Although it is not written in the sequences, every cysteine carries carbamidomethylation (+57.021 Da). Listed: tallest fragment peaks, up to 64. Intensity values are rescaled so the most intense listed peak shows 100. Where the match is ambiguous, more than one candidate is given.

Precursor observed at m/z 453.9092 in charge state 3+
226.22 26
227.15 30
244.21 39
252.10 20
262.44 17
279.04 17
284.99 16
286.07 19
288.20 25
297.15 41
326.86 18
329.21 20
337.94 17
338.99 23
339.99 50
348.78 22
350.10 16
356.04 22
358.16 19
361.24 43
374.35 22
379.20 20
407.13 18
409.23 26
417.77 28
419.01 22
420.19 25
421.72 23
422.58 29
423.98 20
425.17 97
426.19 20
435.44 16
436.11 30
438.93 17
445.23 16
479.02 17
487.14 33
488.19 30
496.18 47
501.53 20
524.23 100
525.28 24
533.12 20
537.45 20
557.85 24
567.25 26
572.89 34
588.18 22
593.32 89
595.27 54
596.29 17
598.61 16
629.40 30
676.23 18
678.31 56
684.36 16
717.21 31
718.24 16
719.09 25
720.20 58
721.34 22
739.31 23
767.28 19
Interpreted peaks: y2 227.15; y4 425.17; y5 496.18; y6 593.32; y6++ 297.15; b6 524.23; b7 595.27; b8++ 348.78; b9 767.28; b13++ 567.25; y4-H2O 407.13; y4 13C 426.19; b6 13C 525.28; b7 13C 596.29
First choice: RGAPAAATAPAPTAH
ID confidence: confident, 99%
Next best: nothing close
Molecular formula: C58H94N20O18
Monoisotopic mass: 1358.7055 Da
Precursor error: +0.2 ppm
Protein match: Histone H1.10 (H1-10, Q92522)
Taxon: Homo sapiens
Measured neutral mass: 1358.706 Da
Termini: one end was not made by the enzyme
Residues the ladder does not order: R1-A6, P12-T13, A14-H15

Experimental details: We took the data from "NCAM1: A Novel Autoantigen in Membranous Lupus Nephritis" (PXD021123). Taxon: Homo sapiens. Proteomic antigen discovery in membranous lupus nephritis and membranous nephropathy kidney biopsies, using laser capture microdissected glomeruli from FFPE tissue and IgG co-immunoprecipitation from frozen biopsy tissue. Cases with different target antigens (PLA2R, EXT1/2, NCAM1) were compared to identify NCAM1 as a novel autoantigen. The proteins underwent trypsin digestion. Spectra were recorded on Orbitrap Fusion Lumos using HCD fragmentation. Fragments were measured at unit resolution, so match them within 0.5 m/z.